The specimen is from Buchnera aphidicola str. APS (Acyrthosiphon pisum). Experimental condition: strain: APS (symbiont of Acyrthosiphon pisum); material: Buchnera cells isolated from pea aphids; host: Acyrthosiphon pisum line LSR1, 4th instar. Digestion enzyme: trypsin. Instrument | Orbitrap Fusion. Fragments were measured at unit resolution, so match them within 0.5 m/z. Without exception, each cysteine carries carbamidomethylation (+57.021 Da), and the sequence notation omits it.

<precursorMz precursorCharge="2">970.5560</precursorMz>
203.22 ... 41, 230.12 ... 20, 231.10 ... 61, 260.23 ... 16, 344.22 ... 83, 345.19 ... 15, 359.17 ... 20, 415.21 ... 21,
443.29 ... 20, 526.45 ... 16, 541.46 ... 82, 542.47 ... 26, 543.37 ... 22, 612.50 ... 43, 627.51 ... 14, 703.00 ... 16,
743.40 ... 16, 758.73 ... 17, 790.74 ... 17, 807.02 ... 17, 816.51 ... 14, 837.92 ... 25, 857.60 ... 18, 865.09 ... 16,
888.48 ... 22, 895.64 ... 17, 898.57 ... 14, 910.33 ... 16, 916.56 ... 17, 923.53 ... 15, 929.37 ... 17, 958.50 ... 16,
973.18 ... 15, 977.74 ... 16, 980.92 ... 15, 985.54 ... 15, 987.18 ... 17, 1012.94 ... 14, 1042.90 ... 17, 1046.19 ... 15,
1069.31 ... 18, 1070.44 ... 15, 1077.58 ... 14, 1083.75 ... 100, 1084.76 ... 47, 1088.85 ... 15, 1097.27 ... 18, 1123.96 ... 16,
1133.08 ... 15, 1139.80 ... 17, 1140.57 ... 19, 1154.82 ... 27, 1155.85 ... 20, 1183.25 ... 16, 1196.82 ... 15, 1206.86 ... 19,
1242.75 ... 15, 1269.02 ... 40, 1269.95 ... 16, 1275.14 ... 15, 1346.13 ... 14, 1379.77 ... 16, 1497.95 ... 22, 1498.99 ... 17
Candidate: MVLVTQNAPNFIAPAILK - 99%
Modified residues: none
Elemental formula: C90H150N22O23S
Calculated monoisotopic mass: 1939.0965 Da
Precursor mass error: +0.5 ppm
Share of listed intensity explained: 48%
Bonds covered: 9 of 17
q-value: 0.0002
Peak annotations: [(203.22, "a2"), (231.10, "b2"), (260.23, "y2"), (344.22, "b3"), (443.29, "b4"), (526.45, "b5-18"), (541.46, "y5"), (542.47, "y5 iso1"), (612.50, "y6"), (857.60, "b8"), (1083.75, "y10"), (1084.76, "y10 iso1"), (1154.82, "y11"), (1155.85, "y11 iso1"), (1269.02, "y12"), (1269.95, "y12 iso1"), (1497.95, "y14"), (1498.99, "y14 iso1")]